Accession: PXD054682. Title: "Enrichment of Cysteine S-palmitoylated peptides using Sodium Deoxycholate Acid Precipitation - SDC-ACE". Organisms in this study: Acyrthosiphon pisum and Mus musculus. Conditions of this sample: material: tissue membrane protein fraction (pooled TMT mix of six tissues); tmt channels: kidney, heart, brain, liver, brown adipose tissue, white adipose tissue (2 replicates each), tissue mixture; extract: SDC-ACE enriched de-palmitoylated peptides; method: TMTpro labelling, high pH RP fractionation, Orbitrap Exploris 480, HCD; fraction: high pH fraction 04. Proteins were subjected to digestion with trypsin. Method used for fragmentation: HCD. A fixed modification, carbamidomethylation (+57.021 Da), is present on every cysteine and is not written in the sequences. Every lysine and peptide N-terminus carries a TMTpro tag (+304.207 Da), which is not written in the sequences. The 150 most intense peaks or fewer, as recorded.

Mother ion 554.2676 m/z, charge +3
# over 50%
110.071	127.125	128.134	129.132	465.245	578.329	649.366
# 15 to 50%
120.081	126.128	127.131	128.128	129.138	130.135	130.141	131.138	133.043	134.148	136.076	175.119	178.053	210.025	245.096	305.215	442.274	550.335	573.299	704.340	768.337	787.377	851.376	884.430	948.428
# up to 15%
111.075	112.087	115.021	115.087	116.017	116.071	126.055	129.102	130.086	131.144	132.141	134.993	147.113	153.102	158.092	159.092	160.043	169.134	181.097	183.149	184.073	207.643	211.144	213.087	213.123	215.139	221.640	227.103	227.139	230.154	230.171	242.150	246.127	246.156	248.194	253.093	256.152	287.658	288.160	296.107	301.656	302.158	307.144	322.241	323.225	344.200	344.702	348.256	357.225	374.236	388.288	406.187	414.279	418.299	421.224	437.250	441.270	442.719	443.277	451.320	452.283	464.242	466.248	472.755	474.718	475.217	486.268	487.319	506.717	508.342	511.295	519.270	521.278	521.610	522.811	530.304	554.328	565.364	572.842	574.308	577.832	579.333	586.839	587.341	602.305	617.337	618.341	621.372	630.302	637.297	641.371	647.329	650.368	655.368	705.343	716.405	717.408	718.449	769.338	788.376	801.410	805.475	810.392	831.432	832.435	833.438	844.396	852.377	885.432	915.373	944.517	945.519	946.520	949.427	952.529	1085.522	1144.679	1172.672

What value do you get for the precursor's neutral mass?
The expression (m/z − 1.00728) × 3 evaluates to 1659.781 Da.

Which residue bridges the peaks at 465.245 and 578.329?
Difference 113.084, in line with leucine or isoleucine (L/I) (residue mass 113.084).

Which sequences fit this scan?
{"CLAPM(+15.99)MSEVM(+15.99)R": "95%"}

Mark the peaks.
112.09  imm. R-NH3
126.13  tag reporter
127.13  tag reporter
127.13  tag reporter
128.13  tag reporter
128.13  tag reporter
129.13  tag reporter
129.14  tag reporter
130.14  tag reporter
130.14  tag reporter
131.14  tag reporter
131.14  tag reporter
132.14  tag reporter
133.04  imm. C(cam)
134.15  tag reporter
158.09  y1-NH3
175.12  y1
305.22  tag ion
357.23  y3-CH4SO
421.22  y3
437.25  a1
465.25  b1
466.25  b1 13C
474.72  y8-CH4SO²⁺
475.22  y8-CH4SO²⁺ 13C
486.27  y4-CH4SO
506.72  y8²⁺
550.34  a2
573.30  y5-CH4SO
578.33  b2
579.33  b2 13C
621.37  a3
637.30  y5
649.37  b3
650.37  b3 13C
704.34  y6-CH4SO
705.34  y6-CH4SO 13C
768.34  y6
769.34  y6 13C
851.38  y7-CH4SO
852.38  y7-CH4SO 13C
915.37  y7
948.43  y8-CH4SO
949.43  y8-CH4SO 13C

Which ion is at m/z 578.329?
The ion b2 gives the peak at m/z 578.329; it corresponds to the first 2 residues (CL), charge 1+.

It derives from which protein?
Trifunctional enzyme subunit alpha, mitochondrial (Hadha, Q8BMS1, Mus musculus), residues 550 to 560.

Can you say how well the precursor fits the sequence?
Theoretical m/z = 554.2665, thus error = +1.9 ppm.

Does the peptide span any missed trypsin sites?
None.